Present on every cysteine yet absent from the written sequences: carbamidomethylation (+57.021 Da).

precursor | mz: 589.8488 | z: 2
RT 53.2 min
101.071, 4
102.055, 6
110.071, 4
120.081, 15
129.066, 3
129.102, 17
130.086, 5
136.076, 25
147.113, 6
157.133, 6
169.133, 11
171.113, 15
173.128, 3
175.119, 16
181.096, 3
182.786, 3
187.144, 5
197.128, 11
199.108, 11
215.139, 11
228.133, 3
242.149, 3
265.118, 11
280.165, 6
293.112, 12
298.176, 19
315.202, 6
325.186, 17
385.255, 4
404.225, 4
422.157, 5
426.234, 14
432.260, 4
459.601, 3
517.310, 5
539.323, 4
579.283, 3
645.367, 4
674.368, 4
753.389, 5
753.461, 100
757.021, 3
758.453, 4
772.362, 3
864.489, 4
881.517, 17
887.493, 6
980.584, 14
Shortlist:
1) TPVQPASLPLR, 0.99
Modified residues: none; Formula: C53H91N15O15; Error: +1.0 ppm; Intensity explained: 60%; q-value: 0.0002; Species: Mus musculus; Order not shown by the fragments: P5-L8, P9-L10
Ion assignments: 175.12 y1, 385.26 y3, 753.46 y7, 881.52 y8, 980.58 y9, 539.32 y10^2+, 199.11 b2, 298.18 b3, 426.23 b4, 864.49 y8-NH3, 432.26 y8-H2O^2+, 181.10 b2-H2O, 280.17 b3-H2O, 171.11 a2, 169.13 int. PV-CO, 197.13 int. PV, 228.13 int. VQ, 325.19 int. PVQ, 101.07 Imm-Q

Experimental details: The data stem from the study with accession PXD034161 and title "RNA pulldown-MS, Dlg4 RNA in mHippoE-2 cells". The sample was taken from Mus musculus. Sample details: strain: mHippoE-2; material: hippocampal cell line lysate; extract: RNA pulldown, streptavidin-agarose, biotin elution. The peptides result from digestion with trypsin. Instrument = Q Exactive HF.